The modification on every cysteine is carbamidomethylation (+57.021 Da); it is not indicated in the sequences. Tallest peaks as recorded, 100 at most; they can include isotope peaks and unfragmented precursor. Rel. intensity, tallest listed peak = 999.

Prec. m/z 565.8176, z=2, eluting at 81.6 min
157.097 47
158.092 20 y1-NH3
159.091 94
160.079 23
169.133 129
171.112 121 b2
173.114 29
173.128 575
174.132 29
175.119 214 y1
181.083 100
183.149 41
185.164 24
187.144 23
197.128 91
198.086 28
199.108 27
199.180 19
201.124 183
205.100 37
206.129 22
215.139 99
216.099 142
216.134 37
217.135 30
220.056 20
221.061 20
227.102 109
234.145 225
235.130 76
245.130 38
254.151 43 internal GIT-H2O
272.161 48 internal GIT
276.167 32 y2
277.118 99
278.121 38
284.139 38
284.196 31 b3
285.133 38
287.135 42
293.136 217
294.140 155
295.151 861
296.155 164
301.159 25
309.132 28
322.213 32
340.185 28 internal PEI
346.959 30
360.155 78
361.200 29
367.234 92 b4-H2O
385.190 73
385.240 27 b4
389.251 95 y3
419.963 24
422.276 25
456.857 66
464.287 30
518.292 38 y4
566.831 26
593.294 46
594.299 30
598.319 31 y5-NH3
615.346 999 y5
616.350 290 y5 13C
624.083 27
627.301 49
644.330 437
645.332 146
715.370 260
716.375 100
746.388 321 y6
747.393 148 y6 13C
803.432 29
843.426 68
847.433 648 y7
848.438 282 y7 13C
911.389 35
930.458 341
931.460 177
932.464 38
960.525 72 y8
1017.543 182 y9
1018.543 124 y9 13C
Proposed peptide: LGITMPEITR 99%
Mods: none
Chemical formula: C49H87N13O15S
Monoisotopic mass: 1129.6165 Da
Bonds covered: 9 of 9
From protein: Pyruvate, phosphate dikinase (ppdK, A0A0K2GF53)
Precursor neutral mass: 1129.621 Da

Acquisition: The sample originates from Nitrospira marina Nb-295. Nitrospira marina Nb-295 genome was analysed and its physiology tested; the proteome was compared between cultures grown at atmospheric O2 (~200 µM) and O2-limiting conditions (~5.6 µM). Cells were harvested in exponential growth from replicate cultures of each treatment and analysed by shotgun proteomics with spectral counting. The sample: strain: Nb-295; material: cells. Digest: trypsin. MS used: Q Exactive.